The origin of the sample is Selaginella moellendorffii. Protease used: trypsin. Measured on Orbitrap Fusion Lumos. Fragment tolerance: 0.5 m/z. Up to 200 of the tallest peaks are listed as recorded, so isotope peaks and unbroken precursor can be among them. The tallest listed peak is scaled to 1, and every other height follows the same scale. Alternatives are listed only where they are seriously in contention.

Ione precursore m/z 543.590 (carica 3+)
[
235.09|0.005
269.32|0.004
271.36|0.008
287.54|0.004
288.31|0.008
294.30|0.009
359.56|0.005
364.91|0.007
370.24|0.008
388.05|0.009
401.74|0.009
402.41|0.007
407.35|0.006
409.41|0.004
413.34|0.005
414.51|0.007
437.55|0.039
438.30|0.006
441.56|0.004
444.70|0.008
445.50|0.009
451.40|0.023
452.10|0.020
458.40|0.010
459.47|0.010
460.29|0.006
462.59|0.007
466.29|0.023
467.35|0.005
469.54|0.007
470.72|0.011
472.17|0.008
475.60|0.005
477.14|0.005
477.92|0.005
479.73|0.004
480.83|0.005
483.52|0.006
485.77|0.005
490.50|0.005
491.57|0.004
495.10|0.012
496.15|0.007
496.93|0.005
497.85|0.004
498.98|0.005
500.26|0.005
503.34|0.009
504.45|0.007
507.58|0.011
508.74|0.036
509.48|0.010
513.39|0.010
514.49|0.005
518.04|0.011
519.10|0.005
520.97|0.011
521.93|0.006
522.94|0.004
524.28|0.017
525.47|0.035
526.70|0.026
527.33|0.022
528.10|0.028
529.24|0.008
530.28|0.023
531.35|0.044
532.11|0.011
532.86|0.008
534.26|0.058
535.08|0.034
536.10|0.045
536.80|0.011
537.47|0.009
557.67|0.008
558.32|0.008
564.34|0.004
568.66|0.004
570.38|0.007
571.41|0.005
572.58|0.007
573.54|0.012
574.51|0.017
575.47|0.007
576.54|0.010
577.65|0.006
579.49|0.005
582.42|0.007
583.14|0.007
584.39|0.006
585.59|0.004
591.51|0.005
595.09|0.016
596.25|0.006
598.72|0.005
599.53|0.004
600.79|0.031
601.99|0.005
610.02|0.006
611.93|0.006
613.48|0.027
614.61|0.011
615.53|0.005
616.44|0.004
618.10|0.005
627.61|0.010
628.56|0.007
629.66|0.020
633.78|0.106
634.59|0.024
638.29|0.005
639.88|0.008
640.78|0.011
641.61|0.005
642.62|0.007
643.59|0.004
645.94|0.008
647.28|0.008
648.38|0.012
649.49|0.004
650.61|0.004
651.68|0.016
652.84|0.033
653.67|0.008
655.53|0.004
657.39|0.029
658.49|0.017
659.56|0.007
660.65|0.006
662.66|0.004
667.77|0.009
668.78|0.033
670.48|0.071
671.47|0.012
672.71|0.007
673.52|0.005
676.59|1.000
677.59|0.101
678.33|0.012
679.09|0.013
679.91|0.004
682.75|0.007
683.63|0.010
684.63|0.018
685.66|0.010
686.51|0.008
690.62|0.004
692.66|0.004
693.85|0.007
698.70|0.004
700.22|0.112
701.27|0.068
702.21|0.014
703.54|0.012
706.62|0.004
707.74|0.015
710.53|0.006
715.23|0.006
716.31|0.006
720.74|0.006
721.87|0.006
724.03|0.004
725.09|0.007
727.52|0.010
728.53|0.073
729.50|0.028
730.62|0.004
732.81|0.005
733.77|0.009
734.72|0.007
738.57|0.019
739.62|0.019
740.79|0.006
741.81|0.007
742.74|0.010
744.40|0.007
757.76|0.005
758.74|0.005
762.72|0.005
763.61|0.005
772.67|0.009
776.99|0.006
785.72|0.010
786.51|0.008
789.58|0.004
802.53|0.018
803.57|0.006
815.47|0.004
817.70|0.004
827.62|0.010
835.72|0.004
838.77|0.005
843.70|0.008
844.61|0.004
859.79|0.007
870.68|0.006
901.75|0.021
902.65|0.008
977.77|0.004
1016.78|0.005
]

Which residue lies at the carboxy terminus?
That is lysine (K).

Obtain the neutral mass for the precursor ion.
Evaluating 3 × (m/z − 1.00728) gives 1627.748 Da.

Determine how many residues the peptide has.
Residue count: 13.

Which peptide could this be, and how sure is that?
YPHAFWVDFGDFK [fairly high, 90%]

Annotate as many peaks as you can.
- y4, 466.29
- y4 isotope, 467.35
- y5, 613.48
- y5 isotope, 614.61
- y6, 728.53
- y6 isotope, 729.50
- b7, 901.75
- b7 isotope, 902.65

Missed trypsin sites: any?
Zero missed sites.